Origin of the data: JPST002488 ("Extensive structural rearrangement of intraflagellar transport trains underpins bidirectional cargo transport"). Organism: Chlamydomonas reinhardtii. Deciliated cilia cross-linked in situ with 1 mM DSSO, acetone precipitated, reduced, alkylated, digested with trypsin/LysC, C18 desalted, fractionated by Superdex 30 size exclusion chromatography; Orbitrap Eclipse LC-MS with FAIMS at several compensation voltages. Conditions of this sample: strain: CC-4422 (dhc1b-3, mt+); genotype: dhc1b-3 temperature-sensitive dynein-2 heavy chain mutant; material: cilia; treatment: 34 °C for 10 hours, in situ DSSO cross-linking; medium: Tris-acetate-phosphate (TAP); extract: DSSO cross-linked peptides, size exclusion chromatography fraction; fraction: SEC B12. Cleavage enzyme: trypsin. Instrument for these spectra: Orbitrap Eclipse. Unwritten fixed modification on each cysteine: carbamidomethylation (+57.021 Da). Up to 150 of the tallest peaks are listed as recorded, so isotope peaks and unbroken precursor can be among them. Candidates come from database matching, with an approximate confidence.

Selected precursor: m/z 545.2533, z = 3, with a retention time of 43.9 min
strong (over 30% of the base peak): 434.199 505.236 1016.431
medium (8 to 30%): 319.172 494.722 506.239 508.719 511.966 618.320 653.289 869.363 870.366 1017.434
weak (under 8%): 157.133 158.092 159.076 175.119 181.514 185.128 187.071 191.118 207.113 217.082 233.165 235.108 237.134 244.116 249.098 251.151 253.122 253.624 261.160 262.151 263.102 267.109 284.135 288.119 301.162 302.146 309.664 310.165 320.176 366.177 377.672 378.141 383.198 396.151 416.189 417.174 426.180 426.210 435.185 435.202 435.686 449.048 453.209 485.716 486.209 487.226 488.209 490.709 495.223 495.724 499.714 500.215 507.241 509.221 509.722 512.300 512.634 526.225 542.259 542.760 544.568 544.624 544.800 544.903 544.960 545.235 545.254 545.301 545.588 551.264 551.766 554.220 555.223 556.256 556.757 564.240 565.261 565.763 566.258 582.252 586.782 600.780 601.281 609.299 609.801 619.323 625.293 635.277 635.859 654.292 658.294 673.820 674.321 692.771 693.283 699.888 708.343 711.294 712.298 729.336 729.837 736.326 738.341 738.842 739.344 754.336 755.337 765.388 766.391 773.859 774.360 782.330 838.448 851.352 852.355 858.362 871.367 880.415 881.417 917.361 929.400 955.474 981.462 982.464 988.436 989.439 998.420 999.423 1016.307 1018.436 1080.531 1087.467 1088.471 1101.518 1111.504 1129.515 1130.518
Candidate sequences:
#1 SAEEHVTDFIADGSR, probability 99%
Formula: C68H104N20O27; Theoretical neutral mass: 1632.7380 Da; Matched intensity: 86%; Bond coverage: 14 of 14; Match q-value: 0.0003; Precursor neutral mass: 1632.738 Da
Fragment ions: 175.119 [y1], 262.151 [y2], 319.172 [y3], 434.199 [y4], 505.236 [y5], 253.122 [y5^2], 618.320 [y6], 309.664 [y6^2], 765.388 [y7], 383.198 [y7^2], 880.415 [y8], 981.462 [y9], 1080.531 [y10], 609.299 [y11^2], 673.820 [y12^2], 738.341 [y13^2], 773.859 [y14^2], 159.076 [b2], 288.119 [b3], 554.220 [b5], 653.289 [b6], 754.336 [b7], 377.672 [b7^2], 869.363 [b8], 435.185 [b8^2], 1016.431 [b9], 508.719 [b9^2], 1129.515 [b10], 565.261 [b10^2], 600.780 [b11^2], 658.294 [b12^2], 158.092 [y1-NH3], 301.162 [y3-H2O], 302.146 [y3-NH3], 416.189 [y4-H2O], 417.174 [y4-NH3], 487.226 [y5-H2O], 488.209 [y5-NH3], 244.116 [y5-H2O^2], 729.336 [y13-H2O^2], 635.277 [b6-H2O], 736.326 [b7-H2O], 851.352 [b8-H2O], 426.180 [b8-H2O^2], 998.420 [b9-H2O], 499.714 [b9-H2O^2], 1111.504 [b10-H2O], 556.256 [b10-H2O^2], 526.225 [a5], 625.293 [a6], 988.436 [a9], 1101.518 [a10], 545.254 [precursor^3], 157.133 [internal-IA-CO], 185.128 [internal-IA], 187.071 [internal-AD], 217.082 [internal-TD], 233.165 [internal-FI-CO], 235.108 [internal-DF-CO], 237.134 [internal-HV], 249.098 [internal-EH-H2O], 261.160 [internal-FI], 263.102 [internal-DF], 267.109 [internal-EH], 366.177 [internal-EHV], 378.141 [internal-EEH-H2O], 396.151 [internal-EEH], 453.209 [internal-HVTD], 495.223 [internal-EEHV], 253.624 [y5^2 iso1], 310.165 [y6^2 iso1], 320.176 [y3 iso1], 435.202 [y4 iso1], 435.686 [b8^2 iso1], 500.215 [b9-H2O^2 iso1], 506.239 [y5 iso1], 507.241 [y5 iso2], 509.221 [b9^2 iso1], 509.722 [b9^2 iso2], 545.588 [precursor^3 iso1], 555.223 [b5 iso1], 556.757 [b10-H2O^2 iso1], 565.763 [b10^2 iso1], 601.281 [b11^2 iso1], 609.801 [y11^2 iso1], 619.323 [y6 iso1], 654.292 [b6 iso1], 674.321 [y12^2 iso1], 729.837 [y13-H2O^2 iso1], 738.842 [y13^2 iso1], 739.344 [y13^2 iso2], 755.337 [b7 iso1], 766.391 [y7 iso1], 774.360 [y14^2 iso1], 852.355 [b8-H2O iso1], 870.366 [b8 iso1], 871.367 [b8 iso2], 881.417 [y8 iso1], 982.464 [y9 iso1], 989.439 [a9 iso1], 999.423 [b9-H2O iso1], 1017.434 [b9 iso1], 1018.436 [b9 iso2], 1130.518 [b10 iso1]